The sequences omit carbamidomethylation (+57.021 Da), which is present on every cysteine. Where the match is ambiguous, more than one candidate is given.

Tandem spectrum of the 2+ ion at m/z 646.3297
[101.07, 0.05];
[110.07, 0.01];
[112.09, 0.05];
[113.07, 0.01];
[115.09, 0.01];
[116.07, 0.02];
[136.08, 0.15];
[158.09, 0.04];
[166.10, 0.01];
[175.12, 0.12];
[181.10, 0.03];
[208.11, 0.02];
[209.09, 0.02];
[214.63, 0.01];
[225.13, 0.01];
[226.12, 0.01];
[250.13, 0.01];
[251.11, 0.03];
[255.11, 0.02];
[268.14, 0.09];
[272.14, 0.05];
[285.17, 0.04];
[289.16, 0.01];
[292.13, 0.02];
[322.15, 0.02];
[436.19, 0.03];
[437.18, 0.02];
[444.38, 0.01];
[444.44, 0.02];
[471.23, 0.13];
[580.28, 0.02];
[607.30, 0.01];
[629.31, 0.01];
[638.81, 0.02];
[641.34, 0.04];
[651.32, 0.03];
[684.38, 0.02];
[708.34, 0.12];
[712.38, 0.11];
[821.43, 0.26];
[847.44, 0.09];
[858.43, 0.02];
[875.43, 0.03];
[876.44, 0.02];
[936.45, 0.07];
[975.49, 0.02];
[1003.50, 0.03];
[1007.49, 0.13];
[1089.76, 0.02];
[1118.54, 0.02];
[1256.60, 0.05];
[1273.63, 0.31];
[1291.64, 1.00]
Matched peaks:
| m/z | ion |
|---|---|
| 175.12 | y1 |
| 289.16 | y2 |
| 580.28 | y4 |
| 651.32 | y5 |
| 708.34 | y6 |
| 821.43 | y7 |
| 936.45 | y8 |
| 1007.49 | y9 |
| 285.17 | b2 |
| 471.23 | b4 |
| 641.34 | b6 |
| 712.38 | b7 |
| 875.43 | b8 |
| 1003.50 | b9 |
| 158.09 | y1-NH3 |
| 272.14 | y2-NH3 |
| 268.14 | b2-NH3 |
| 101.07 | a1 |
| 684.38 | a7 |
| 847.44 | a8 |
| 975.49 | a9 |
| 1291.64 | p |
| 292.13 | internal YQ |
| 112.09 | R-NH3 immonium |
| 136.08 | Y immonium |
Peptide candidates:
  QRADLGAYQNR - almost certain
Formula: C53H86N20O18
Theoretical neutral mass: 1290.6429 Da
Share of listed intensity explained: 77%
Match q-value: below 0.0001
Residues the ladder does not order: Q1-R2

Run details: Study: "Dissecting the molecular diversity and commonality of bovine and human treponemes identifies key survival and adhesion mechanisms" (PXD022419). Sample conditions: material: cell pellet. The protease here was trypsin. Instrument = Q Exactive.